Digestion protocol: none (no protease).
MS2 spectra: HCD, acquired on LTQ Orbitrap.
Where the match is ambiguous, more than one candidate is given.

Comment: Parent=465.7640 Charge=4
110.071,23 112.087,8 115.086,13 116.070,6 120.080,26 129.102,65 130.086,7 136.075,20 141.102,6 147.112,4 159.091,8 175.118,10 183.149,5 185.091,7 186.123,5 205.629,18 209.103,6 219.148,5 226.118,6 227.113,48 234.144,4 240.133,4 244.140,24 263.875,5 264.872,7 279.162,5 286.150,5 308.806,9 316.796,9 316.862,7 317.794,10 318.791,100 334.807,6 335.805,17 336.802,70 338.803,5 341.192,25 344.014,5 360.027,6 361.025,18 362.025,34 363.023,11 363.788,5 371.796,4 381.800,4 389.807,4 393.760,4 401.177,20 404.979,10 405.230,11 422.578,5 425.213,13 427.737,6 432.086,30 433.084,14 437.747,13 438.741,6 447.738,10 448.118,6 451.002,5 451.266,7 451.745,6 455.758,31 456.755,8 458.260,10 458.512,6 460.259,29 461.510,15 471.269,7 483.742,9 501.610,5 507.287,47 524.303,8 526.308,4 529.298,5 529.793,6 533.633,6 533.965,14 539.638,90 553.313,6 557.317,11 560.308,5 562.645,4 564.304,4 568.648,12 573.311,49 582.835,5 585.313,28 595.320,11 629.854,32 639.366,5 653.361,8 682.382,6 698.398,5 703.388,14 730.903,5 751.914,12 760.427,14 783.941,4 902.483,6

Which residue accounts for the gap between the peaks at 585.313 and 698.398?
Here the gap is 113.085, a match for leucine or isoleucine (L/I) with its residue mass of 113.084.

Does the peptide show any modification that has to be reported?
No reportable modification.

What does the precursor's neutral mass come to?
Result 1859.027 Da; calc: (m/z − 1.00728) × 4.

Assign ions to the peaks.
y1 +R = 175.118, y3 +YS = 425.213, y5 +GL = 595.320, y8++ +PAR = 460.259, y13++ = 760.427, y13+++ = 507.287, y14+++ +P = 539.638, y14++++ = 404.979, b2 +SR = 244.140, b3 +P = 341.192, b5 +PF = 585.313, b6 +L = 698.398, b8++ +SR = 471.269, b11+++ +PAR = 422.578, b14+++ +GLY = 533.633, b15+++ +S = 562.645, y8-NH3 = 902.483, y8-NH3++ = 451.745, y9-H2O++ = 529.298, y9-NH3++ = 529.793, y10-NH3++ = 573.311, y11-NH3++ = 629.854, y12-NH3++ = 703.388, y13-NH3++ = 751.914, b2-NH3 = 227.113, b12-NH3++ = 653.361, a5 = 557.317, prec-NH3++++ = 461.510, imm(R-NH3) = 112.087, imm(F) = 120.080, imm(Y) = 136.075, y14++++ 13C = 405.230

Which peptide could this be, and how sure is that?
SRPPFLSRPARGLYSR
ID confidence: very strong